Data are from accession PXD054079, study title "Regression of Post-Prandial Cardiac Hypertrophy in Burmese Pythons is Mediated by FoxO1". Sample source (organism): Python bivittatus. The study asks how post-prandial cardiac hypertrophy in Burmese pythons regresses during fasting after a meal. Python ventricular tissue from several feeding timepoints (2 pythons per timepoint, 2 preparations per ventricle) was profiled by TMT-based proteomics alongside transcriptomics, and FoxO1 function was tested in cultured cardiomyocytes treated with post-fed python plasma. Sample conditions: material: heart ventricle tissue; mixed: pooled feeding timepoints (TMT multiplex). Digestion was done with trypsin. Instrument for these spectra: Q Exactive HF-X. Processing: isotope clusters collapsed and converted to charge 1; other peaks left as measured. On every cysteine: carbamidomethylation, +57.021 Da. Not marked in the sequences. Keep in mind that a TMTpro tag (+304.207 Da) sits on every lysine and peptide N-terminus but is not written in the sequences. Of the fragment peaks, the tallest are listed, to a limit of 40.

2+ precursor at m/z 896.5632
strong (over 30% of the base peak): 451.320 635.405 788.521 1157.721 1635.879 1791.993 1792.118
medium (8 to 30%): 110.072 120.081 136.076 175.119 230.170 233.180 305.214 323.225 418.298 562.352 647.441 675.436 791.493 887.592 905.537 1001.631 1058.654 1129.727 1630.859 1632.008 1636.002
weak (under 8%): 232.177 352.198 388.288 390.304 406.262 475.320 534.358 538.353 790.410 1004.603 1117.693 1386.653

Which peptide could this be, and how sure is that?
LGSILVNGVPSK
How sure: 99%

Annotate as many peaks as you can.
305.21: tag ion
390.30: a1
418.30: b1
451.32: y1
475.32: b2
534.36: a3
538.35: y2
562.35: b3
635.41: y3
647.44: a4
675.44: b4
788.52: b5
791.49: y5
887.59: b6
905.54: y6
1001.63: b7
1004.60: y7
1058.65: b8
1117.69: y8
1129.73: a9
1157.72: b9
1792.12: prec

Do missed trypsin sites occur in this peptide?
None.